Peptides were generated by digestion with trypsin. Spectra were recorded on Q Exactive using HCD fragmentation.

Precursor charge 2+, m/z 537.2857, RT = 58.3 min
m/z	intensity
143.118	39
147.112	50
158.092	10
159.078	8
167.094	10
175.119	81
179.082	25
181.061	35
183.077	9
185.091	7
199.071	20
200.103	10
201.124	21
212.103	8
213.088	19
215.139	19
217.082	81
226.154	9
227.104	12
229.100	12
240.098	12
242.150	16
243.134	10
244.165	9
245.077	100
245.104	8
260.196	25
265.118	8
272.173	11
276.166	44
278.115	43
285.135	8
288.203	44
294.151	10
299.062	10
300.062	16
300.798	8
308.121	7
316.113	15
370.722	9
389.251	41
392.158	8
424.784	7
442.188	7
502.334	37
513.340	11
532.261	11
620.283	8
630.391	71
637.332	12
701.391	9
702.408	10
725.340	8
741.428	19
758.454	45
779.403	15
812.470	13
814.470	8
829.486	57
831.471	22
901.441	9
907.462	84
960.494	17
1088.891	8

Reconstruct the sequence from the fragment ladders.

The precursor ion (m/z 537.2857, charge 2+) has a neutral mass of 1072.557 Da.

Stepping through the y ions from the C-terminus, beginning from water plus a proton (19.018):
y1 175.119: +156.101 = R
y2 276.166: +101.047 = T
y3 389.251: +113.085 = L/I
y4 502.334: +113.083 = L/I
y5 630.391: +128.057 = Q
y6 758.454: +128.063 = Q
y7 829.486: +71.032 = A
From the last y ion to the whole peptide (MH+): 244.08 = a gap that fits D + E, or M(+15.99) + P (order open)

b ions read from the N-terminal end; the starting point is a proton (1.007):
b2 245.077: +244.070 = a gap that fits D + E, or M(+15.99) + P (order open)
b3 316.113: +71.036 = A

Partial sequence: <244.070>AQQLLTR. L stands for leucine or isoleucine, which have the same mass.

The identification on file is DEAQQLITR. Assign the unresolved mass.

The gap of 244.070 is DE, calculated 244.070.
Its calculated mass is 1072.551 Da, and the precursor gives 1072.557.

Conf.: 99%
Labelled peaks:
158.092: y1-NH3
175.119: y1
200.103: internal-AQ
215.139: internal-IT
217.082: a2
242.150: internal-QL
245.077: b2
276.166: y2
316.113: b3
370.722: y6-H2O++
389.251: y3
502.334: y4
630.391: y5
741.428: y6-NH3
758.454: y6
812.470: y7-NH3
829.486: y7